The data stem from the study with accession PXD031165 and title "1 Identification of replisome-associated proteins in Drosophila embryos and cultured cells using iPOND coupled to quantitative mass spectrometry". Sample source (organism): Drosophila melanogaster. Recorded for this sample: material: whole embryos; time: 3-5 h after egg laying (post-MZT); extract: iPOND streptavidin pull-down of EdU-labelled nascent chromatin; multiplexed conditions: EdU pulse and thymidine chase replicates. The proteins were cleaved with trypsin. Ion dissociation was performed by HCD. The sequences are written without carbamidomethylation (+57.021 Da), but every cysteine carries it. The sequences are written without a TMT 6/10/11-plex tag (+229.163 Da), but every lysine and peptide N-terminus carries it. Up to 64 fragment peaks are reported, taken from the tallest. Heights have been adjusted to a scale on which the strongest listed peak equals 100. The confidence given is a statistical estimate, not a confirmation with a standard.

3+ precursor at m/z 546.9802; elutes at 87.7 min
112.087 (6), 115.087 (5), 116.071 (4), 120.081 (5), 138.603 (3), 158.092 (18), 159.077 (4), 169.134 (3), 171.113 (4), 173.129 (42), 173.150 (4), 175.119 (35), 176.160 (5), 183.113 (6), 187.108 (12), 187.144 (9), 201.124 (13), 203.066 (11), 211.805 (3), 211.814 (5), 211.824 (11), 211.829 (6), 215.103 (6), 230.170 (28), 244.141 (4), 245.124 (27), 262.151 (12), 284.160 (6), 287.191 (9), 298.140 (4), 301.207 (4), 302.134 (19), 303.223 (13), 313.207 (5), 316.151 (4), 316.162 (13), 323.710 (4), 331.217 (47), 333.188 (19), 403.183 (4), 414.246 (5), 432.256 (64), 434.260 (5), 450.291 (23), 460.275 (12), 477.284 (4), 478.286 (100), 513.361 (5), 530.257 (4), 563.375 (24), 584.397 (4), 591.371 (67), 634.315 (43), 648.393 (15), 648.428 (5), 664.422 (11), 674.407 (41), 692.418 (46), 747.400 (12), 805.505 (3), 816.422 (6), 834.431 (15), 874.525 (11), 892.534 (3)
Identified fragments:
- 175.119: y1
- 262.151: y2
- 333.188: y3
- 432.256: y4
- 634.315: y6
- 747.400: y7
- 834.431: y8
- 331.217: b1
- 478.286: b2
- 591.371: b3
- 692.418: b4
- 805.505: b5
- 892.534: b6
- 158.092: y1-NH3
- 244.141: y2-H2O
- 245.124: y2-NH3
- 316.162: y3-NH3
- 414.246: y4-H2O
- 530.257: y5-NH3
- 816.422: y8-H2O
- 460.275: b2-H2O
- 674.407: b4-H2O
- 874.525: b6-H2O
- 303.223: a1
- 450.291: a2
- 563.375: a3
- 664.422: a4
- 159.077: AS internal
- 171.113: VA internal
- 173.129: LS-CO internal
- 183.113: LS-H2O internal
- 187.108: DV-CO internal
- 201.124: LS internal
- 203.066: SD internal
- 215.103: DV internal
- 298.140: LSD-H2O internal
- 302.134: SDV internal
- 316.151: LSD internal
- 403.183: SLSD internal
- 112.087: immonium R-NH3
- 120.081: immonium F
- 230.170: whole tag
Proposed sequence: TFLTLSLSDVASR (confidence 0.99)
Modified residues: only the fixed ones | Precursor error: -0.2 ppm | Explained intensity: 87% | Backbone bonds with an ion: 11 of 12 | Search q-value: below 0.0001 | Precursor neutral mass: 1637.919 Da